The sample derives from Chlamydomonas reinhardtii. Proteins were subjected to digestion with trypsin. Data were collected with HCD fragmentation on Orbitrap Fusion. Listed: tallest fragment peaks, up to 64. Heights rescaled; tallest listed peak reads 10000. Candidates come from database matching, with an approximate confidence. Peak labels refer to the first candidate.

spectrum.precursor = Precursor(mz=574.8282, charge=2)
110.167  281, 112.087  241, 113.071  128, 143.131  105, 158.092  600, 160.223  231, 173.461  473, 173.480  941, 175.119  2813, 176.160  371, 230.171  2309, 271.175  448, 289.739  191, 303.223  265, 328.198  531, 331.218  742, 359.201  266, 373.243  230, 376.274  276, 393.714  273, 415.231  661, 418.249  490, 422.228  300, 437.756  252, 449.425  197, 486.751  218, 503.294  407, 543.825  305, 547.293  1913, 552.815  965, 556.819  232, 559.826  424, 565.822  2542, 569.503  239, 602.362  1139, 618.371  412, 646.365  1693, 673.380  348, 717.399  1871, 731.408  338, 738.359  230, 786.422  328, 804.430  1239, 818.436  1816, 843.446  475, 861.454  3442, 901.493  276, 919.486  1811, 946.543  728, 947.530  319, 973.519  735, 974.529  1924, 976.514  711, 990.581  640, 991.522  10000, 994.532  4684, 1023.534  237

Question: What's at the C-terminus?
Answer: R, arginine.

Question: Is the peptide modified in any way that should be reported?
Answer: Yes. To report: a TMT 6/10/11-plex tag on the N-terminus.

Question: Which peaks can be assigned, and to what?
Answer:
861.454 b7
175.119 y1
565.822 precursor-18^2+
230.171 tag ion
974.529 b8
547.293 b3
717.399 b5
818.436 y8
646.365 b4
804.430 b6
602.362 y6
331.218 b1
946.543 a8
415.231 y4-17
158.092 y1-17
328.198 y3-17
418.249 b2
843.446 b7-18
271.175 y2-17
618.371 a4
503.294 y5
731.408 y7
786.422 b6-18
303.223 a1
112.087 immonium R-17

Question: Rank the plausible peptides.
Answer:
- (+229.16)-TSEVASGLR | 99%